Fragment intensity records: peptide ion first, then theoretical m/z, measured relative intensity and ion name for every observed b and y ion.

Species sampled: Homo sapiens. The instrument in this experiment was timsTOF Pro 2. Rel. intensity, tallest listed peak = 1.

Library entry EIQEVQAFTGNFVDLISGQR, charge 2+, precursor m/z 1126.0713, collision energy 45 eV
447.231|1.000 y4;
599.304|0.909 b5;
788.426|0.753 y7;
727.362|0.662 b6;
887.495|0.624 y8;
945.468|0.610 b8;
1034.563|0.545 y9;
560.315|0.532 y5;
371.193|0.506 b3;
1217.580|0.403 b11;
1463.717|0.364 b13;
500.235|0.325 b4;
673.399|0.312 y6;
1306.675|0.286 y12;
360.199|0.273 y3;
1205.627|0.182 y11;
798.399|0.143 b7;
1148.606|0.143 y10;
1524.781|0.143 y14;
1652.839|0.143 y15;
1046.515|0.130 b9;
1364.648|0.130 b12;
1453.743|0.130 y13

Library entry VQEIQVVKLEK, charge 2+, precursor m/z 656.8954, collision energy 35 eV
616.403|1.000 y5;
357.177|0.915 b3;
1085.656|0.610 y9;
715.471|0.491 y6;
470.261|0.390 b4;
843.530|0.390 y7;
1213.715|0.373 y10;
1037.635|0.356 b9;
517.334|0.254 y4;
956.614|0.186 y8

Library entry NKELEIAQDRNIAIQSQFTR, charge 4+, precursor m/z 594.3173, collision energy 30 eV
638.326|1.000 y5;
521.264|0.783 b9 2+;
614.314|0.739 b5;
766.384|0.685 y6;
364.203|0.609 b6 2+;
372.188|0.543 b3;
423.235|0.489 y3;
748.397|0.435 b13 2+;
950.505|0.402 y8;
485.272|0.380 b4;
879.468|0.380 y7;
276.167|0.370 y2;
798.436|0.326 b7;
868.968|0.315 b15 2+;
712.878|0.261 b12 2+;
656.336|0.250 b11 2+;
1041.521|0.217 b9;
551.294|0.120 y4;
788.913|0.120 y13 2+;
532.298|0.109 y9 2+;
727.398|0.109 b6

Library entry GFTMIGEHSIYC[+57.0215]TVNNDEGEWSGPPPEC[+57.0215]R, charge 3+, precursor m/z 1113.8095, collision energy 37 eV
437.185|1.000 b4;
306.145|0.782 b3;
618.790|0.744 b11 2+;
1085.483|0.744 y9;
1127.973|0.744 b20 2+;
855.884|0.718 b15 2+;
912.906|0.590 b16 2+;
755.350|0.577 y6;
1221.012|0.577 b21 2+;
1341.565|0.577 b24 2+;
1396.602|0.539 b12;
1271.547|0.526 y11;
1133.960|0.513 y19 2+;
658.298|0.474 y5;
335.150|0.461 y2;
1390.092|0.461 b25 2+;
1503.139|0.461 b27 2+;
1052.428|0.423 y18 2+;
1264.528|0.397 b22 2+;
550.269|0.385 b5;
1034.941|0.372 b18 2+;
812.372|0.346 y7;
1214.526|0.333 y10;
561.245|0.321 y4;
437.200|0.308 b8 2+;
1293.039|0.295 b23 2+;
1517.642|0.282 y26 2+;
543.245|0.269 y9 2+;
698.805|0.269 b12 2+;
736.333|0.269 b7;
1073.508|0.269 b10;
1236.572|0.256 b11;
872.355|0.154 y15 2+;
1515.617|0.154 y13;
970.419|0.141 b17 2+;
1395.580|0.141 y24 2+;
378.179|0.128 y6 2+;
899.404|0.128 y8;
1629.660|0.128 y14

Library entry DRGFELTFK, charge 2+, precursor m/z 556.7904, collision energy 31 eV
718.352|1.000 b6;
966.468|0.450 b8;
819.400|0.381 b7;
294.181|0.363 y2;
605.268|0.238 b5;
508.313|0.175 y4;
272.135|0.156 b2;
784.424|0.144 y6;
637.356|0.088 y5;
395.229|0.062 y3

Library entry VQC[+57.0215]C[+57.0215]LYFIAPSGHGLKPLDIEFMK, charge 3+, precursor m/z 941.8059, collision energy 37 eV
1298.642|1.000 y22 2+;
870.461|0.714 y16 2+;
927.003|0.614 y17 2+;
228.134|0.514 b2;
834.943|0.471 y15 2+;
992.512|0.414 y8;
824.343|0.357 b6;
1155.533|0.343 b9;
1000.537|0.314 y18 2+;
661.280|0.300 b5;
667.348|0.171 y5;
1082.069|0.143 y19 2+

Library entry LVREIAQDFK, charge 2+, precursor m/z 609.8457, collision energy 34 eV
294.181|1.000 y2;
925.510|0.591 b8;
682.425|0.487 b6;
1072.579|0.480 b9;
498.303|0.396 b4;
608.304|0.364 y5;
537.267|0.351 y4;
721.388|0.338 y6;
369.261|0.266 b3;
810.483|0.247 b7;
611.388|0.188 b5;
1006.532|0.143 y8;
850.430|0.078 y7;
409.208|0.071 y3

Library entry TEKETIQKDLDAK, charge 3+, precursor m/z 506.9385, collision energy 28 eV
589.283|1.000 b5;
644.859|0.908 y11 2+;
333.177|0.855 y3;
689.383|0.829 y6;
516.290|0.803 y9 2+;
537.277|0.737 b9 2+;
593.819|0.724 b10 2+;
488.235|0.697 b4;
709.380|0.684 y12 2+;
359.193|0.645 b3;
561.288|0.540 y5;
446.261|0.513 y4;
218.150|0.474 y2;
580.812|0.460 y10 2+;
702.367|0.460 b6;
817.441|0.434 y7;
345.195|0.368 y6 2+;
1031.573|0.303 y9;
830.425|0.171 b7;
930.525|0.145 y8;
1160.616|0.132 y10

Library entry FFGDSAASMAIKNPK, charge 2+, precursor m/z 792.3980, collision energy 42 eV
888.497|1.000 y8;
696.299|0.982 b7;
1117.603|0.929 y11;
1289.652|0.875 y13;
599.388|0.857 y5;
358.208|0.839 y3;
467.193|0.839 b4;
486.303|0.839 y4;
959.534|0.786 y9;
1340.630|0.768 b13;
670.425|0.750 y6;
801.465|0.714 y7;
352.166|0.554 b3;
1232.630|0.482 y12;
554.225|0.428 b5;
1030.571|0.393 y10;
295.144|0.250 b2;
244.166|0.196 y2;
625.262|0.179 b6;
1436.720|0.179 y14

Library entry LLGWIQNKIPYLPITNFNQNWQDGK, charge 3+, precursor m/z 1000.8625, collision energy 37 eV
720.424|1.000 b12 2+;
663.882|0.937 b11 2+;
582.350|0.836 b10 2+;
967.973|0.682 y16 2+;
825.492|0.673 b14 2+;
1561.739|0.573 y13;
447.220|0.545 y4;
781.373|0.536 y13 2+;
1066.641|0.536 b9;
747.342|0.491 y6;
1184.644|0.491 b20 2+;
1351.603|0.491 y11;
533.824|0.464 b9 2+;
1145.584|0.446 y19 2+;
1464.687|0.436 y12;
227.175|0.427 b2;
1024.515|0.427 y17 2+;
495.225|0.418 y8 2+;
1250.555|0.418 y10;
1341.713|0.418 b22 2+;
1063.594|0.409 b18 2+;
1136.512|0.409 y9;
768.951|0.400 b13 2+;
1163.693|0.391 b10;
319.161|0.364 y3;
1439.841|0.354 b12;
825.462|0.336 b7;
1006.572|0.327 b17 2+;
284.197|0.255 b3;
470.276|0.236 b4;
477.282|0.227 b8 2+;
625.781|0.218 y10 2+;
568.760|0.209 y9 2+;
583.360|0.209 b5;
1209.614|0.209 y20 2+;
633.299|0.200 y5;
1326.757|0.182 b11;
989.444|0.136 y8;
676.305|0.109 y11 2+;
875.401|0.109 y7;
1266.156|0.100 y21 2+;
711.419|0.091 b6;
837.915|0.091 y14 2+;
876.016|0.091 b15 2+;
953.557|0.091 b8;
1277.684|0.091 b21 2+;
1427.737|0.091 b24 2+

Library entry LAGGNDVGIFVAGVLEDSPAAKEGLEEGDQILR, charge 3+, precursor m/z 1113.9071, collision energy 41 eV
1114.589|1.000 b12;
1035.521|0.489 y19 2+;
856.944|0.467 y16 2+;
1521.275|0.430 y29 2+;
978.979|0.407 y18 2+;
1113.566|0.393 y21 2+;
1272.153|0.385 y24 2+;
1255.642|0.370 b26 2+;
1258.627|0.348 y11;
529.346|0.319 y4;
1464.253|0.304 y28 2+;
627.310|0.289 b7;
528.241|0.230 b6;
1328.695|0.215 y25 2+;
944.484|0.207 b10;
1357.206|0.207 y26 2+;
299.171|0.193 b4;
1578.296|0.178 y31 2+;
797.415|0.170 b9;
1129.585|0.170 y10;
1406.740|0.170 y27 2+;
1457.759|0.170 y13;
813.428|0.163 y15 2+;
1627.833|0.163 b17;
729.383|0.156 y13 2+;
1043.552|0.148 b11;
1149.085|0.104 y22 2+;
413.214|0.081 b5;
684.331|0.074 b8;
914.458|0.074 y17 2+;
1106.068|0.074 b23 2+